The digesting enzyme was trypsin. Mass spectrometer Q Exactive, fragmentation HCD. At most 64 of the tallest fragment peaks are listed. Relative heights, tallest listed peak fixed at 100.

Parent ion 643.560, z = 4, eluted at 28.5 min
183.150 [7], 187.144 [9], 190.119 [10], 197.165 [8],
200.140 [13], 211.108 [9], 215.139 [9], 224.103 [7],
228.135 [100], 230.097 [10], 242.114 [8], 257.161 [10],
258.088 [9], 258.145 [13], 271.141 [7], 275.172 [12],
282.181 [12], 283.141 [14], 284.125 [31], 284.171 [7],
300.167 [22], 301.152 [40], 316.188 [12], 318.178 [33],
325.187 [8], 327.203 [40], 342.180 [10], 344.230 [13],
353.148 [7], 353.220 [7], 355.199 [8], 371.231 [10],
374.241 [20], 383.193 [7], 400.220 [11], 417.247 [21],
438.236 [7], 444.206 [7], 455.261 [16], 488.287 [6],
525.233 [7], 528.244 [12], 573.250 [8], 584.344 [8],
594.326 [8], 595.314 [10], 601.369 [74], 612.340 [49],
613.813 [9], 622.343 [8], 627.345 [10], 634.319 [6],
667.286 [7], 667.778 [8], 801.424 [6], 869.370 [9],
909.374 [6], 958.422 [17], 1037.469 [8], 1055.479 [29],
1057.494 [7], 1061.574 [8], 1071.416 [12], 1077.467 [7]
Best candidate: unidentified